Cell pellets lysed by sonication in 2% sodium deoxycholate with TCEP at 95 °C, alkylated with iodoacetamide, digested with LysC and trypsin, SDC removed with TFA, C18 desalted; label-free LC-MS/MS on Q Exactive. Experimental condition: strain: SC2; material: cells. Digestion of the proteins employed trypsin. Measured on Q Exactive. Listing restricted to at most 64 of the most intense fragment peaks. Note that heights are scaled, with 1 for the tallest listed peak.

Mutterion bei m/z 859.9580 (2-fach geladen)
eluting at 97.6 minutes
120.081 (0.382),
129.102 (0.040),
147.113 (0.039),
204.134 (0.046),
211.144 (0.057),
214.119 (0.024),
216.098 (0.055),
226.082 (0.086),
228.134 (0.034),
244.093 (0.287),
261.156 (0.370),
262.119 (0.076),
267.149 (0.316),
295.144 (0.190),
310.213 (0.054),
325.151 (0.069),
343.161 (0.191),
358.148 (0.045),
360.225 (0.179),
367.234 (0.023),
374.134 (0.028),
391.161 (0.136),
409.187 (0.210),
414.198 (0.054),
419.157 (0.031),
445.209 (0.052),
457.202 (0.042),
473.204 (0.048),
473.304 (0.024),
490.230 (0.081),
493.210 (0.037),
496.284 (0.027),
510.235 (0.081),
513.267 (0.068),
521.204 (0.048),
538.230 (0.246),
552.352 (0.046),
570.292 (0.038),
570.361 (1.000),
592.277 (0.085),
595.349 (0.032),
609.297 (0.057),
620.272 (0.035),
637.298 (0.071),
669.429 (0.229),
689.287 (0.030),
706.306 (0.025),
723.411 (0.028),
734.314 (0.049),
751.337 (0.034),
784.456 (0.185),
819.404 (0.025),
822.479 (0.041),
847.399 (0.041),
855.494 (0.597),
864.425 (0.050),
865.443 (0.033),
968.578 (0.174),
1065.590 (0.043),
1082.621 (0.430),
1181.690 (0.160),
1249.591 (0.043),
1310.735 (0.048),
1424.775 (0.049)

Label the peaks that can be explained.
y1 = 147.113; y2 = 204.134; y3 = 261.156; y4 = 360.225; y5 = 473.304; y6 = 570.361; y7 = 669.429; y8 = 784.456; y9 = 855.494; y10 = 968.578; y11 = 1082.621; y12 = 1181.690; y13 = 1310.735; y14 = 1424.775; b2 = 295.144; b3 = 409.187; b4 = 538.230; b5 = 637.298; b6 = 751.337; b7 = 864.425; y1-H2O = 129.102; y11-NH3 = 1065.590; b4-NH3 = 521.204; b5-NH3 = 620.272; b6-NH3 = 734.314; b7-NH3 = 847.399; a2 = 267.149; a4 = 510.235; PL internal = 211.144; VN internal = 214.119; NE-CO internal = 216.098; NE-H2O internal = 226.082; NI internal = 228.134; NE internal = 244.093; FN internal = 262.119; VPL internal = 310.213; NEV-H2O internal = 325.151; NEV internal = 343.161; PLVG internal = 367.234; FNE internal = 391.161; NIAD internal = 414.198; NEVN internal = 457.202; FNEV internal = 490.230; imm(F) = 120.081

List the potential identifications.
{"FFNEVNIADVPLVGGK": "99%"}

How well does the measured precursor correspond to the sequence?
Calc. m/z 859.9592, error -1.4 ppm.

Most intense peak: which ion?
Peak at m/z 570.361, assigned y6: the last 6 residues (PLVGGK), charge 1+.